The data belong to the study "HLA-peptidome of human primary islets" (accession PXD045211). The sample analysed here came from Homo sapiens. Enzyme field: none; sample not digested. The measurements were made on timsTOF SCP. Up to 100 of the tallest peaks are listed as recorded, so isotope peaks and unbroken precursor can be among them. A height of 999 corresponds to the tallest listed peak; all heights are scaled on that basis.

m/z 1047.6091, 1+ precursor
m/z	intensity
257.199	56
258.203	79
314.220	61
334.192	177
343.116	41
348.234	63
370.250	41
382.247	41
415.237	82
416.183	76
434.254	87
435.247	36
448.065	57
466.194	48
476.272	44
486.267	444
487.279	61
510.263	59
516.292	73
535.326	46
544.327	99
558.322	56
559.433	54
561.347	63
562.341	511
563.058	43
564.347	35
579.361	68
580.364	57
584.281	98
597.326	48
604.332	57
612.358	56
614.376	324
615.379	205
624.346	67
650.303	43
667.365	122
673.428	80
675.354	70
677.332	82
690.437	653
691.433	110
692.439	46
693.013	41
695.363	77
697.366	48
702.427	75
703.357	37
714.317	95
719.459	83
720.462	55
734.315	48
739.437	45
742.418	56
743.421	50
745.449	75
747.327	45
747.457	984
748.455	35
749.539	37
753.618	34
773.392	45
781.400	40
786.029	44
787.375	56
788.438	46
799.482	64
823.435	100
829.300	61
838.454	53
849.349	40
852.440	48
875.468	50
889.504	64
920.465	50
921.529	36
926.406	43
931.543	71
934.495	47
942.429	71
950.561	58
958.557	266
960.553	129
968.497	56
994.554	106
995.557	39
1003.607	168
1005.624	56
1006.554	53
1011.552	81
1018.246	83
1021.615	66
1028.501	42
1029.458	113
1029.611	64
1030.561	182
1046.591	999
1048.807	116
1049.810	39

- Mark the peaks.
  m/z 747.457: b7
m/z 690.437: b6
m/z 562.341: b5
m/z 486.267: y5
m/z 614.376: y6
m/z 958.557: b9
m/z 615.379: y6 isotope
m/z 1030.561: parent-NH3
m/z 691.433: b6 isotope
m/z 544.327: b5-H2O
m/z 434.254: b4
m/z 719.459: a7
m/z 673.428: b6-NH3
m/z 799.482: y8
m/z 1029.611: parent-H2O
m/z 314.220: internal GKK
m/z 487.279: y5 isotope
m/z 257.199: internal KK
m/z 720.462: a7 isotope
m/z 597.326: y6-NH3
m/z 692.439: b6 2nd isotope
m/z 748.455: b7 isotope

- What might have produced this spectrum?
  1. TFGKKKGPNA (0.99)

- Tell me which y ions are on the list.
  y5, y6 and y8.